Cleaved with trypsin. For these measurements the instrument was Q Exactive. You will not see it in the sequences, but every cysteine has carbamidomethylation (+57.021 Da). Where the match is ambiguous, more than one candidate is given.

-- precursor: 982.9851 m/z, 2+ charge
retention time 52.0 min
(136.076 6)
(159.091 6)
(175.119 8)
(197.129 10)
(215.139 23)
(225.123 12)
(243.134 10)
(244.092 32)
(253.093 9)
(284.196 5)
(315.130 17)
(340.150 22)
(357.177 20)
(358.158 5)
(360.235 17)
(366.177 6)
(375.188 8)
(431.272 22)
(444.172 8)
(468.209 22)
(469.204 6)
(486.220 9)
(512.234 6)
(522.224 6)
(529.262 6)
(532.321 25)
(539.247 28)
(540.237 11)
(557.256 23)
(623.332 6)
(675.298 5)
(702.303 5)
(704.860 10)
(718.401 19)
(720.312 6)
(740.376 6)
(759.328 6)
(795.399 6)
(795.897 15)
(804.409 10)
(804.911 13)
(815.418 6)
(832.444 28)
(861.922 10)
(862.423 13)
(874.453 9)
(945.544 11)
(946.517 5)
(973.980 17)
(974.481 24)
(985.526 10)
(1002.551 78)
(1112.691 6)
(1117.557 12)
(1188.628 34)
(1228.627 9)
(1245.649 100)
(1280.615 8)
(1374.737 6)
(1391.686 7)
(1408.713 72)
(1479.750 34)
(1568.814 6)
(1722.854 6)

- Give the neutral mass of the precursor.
  It comes to 1963.956 Da, via (m/z − 1.00728) × 2.

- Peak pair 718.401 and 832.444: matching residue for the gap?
  gap=114.043; residue=asparagine (N); residue mass=114.043

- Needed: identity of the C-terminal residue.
  Lysine (K).

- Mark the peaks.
  360.24 -> y3; 431.27 -> y4; 532.32 -> y5; 718.40 -> y6; 832.44 -> y7; 1002.55 -> y9; 1188.63 -> y10; 1245.65 -> y11; 623.33 -> y11++; 1408.71 -> y12; 704.86 -> y12++; 1479.75 -> y13; 740.38 -> y13++; 804.41 -> y14++; 861.92 -> y15++; 243.13 -> b2; 358.16 -> b3; 486.22 -> b4; 557.26 -> b5; 815.42 -> y7-NH3; 985.53 -> y9-NH3; 1228.63 -> y11-NH3; 1391.69 -> y12-NH3; 795.40 -> y14-H2O++; 795.90 -> y14-NH3++; 225.12 -> b2-H2O; 340.15 -> b3-H2O; 468.21 -> b4-H2O; 539.25 -> b5-H2O; 702.30 -> b6-H2O; 759.33 -> b7-H2O; 215.14 -> a2; 529.26 -> a5; 973.98 -> precursor-H2O++; 244.09 -> internal DQ; 315.13 -> internal DQA; 357.18 -> internal LDQ; 136.08 -> imm Y; 159.09 -> imm W; 804.91 -> y14++ isotope; 862.42 -> y15++ isotope; 974.48 -> precursor-H2O++ isotope

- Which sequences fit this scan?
  ELDQAYGWGLNWTAGRK
ID confidence: high, 99%